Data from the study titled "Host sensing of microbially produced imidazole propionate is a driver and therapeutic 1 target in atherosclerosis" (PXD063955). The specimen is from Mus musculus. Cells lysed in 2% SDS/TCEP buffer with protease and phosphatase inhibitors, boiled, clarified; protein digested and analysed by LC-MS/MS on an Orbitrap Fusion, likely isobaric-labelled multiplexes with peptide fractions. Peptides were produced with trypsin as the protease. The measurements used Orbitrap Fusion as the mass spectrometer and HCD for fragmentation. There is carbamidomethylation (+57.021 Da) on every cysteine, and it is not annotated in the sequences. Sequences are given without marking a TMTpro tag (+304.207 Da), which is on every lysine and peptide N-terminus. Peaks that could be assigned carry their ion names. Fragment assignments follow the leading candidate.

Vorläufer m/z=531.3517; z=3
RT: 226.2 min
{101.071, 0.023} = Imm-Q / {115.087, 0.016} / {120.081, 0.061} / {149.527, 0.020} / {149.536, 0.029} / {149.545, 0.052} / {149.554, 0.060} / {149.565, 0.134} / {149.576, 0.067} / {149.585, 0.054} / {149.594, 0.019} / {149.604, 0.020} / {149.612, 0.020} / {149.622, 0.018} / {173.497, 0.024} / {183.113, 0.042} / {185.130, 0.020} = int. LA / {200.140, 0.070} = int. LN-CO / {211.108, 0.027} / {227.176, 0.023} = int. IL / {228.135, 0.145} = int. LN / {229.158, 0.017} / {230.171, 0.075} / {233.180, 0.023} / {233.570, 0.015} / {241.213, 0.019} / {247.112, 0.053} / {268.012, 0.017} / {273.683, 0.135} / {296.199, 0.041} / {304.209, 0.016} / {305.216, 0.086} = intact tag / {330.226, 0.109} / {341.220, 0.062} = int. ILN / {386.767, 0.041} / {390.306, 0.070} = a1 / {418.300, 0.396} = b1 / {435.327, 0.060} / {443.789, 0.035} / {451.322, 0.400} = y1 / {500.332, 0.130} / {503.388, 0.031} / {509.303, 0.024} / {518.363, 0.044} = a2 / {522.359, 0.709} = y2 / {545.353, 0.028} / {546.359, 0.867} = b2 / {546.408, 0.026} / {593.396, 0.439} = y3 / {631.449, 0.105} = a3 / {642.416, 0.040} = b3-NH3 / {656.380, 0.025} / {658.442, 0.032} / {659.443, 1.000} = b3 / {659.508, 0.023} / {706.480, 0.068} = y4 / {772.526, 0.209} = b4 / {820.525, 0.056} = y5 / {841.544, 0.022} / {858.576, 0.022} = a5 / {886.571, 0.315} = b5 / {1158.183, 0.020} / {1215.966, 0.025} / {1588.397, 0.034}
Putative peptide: LQILNLAAK - near certain, 99%
Mods: only the fixed ones
Monoisotopic mass: 1591.0318 Da
Share of listed intensity explained: 75%
Backbone bonds with an ion: 8 of 8
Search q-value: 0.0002
Protein match: AP-3 complex subunit beta-1 (Ap3b1, Q9Z1T1)
Position in protein: 535-543
Species: Mus musculus
Observed mass: 1591.033 Da